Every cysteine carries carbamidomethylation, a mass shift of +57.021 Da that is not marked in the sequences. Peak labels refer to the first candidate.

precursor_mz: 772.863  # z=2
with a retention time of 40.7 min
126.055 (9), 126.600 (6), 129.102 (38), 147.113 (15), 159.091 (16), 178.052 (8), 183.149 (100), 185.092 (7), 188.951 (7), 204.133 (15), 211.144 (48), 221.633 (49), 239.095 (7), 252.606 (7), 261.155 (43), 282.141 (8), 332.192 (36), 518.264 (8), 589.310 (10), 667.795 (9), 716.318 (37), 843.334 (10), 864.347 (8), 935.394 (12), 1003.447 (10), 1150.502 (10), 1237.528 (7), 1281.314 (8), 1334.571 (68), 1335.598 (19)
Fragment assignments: 147.11 is y1; 204.13 is y2; 261.16 is y3; 332.19 is y4; 518.26 is y5; 589.31 is y6; 935.39 is y9; 1150.50 is y11; 1237.53 is y12; 1334.57 is y13; 667.80 is y13^2; 716.32 is y14^2; 211.14 is b2; 129.10 is y1-18; 183.15 is a2; 185.09 is int. PS; 159.09 is imm(W)
Peptide call: LPPSSQACDAWAGGK
P(correct): 99%
Alternative assignments: -
Mods: only the fixed ones | Formula: C66H101N19O22S | Calculated monoisotopic mass: 1543.7089 Da | Protein match: Diacylglycerol kinase theta (DGKQ, P52824) | Location: 350-364 | Organism: Homo sapiens | Order not fixed by the main ion series: S5-Q6, A7-D9

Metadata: The sample was sourced from Homo sapiens. For digestion, trypsin was used. Ions fragmented via HCD.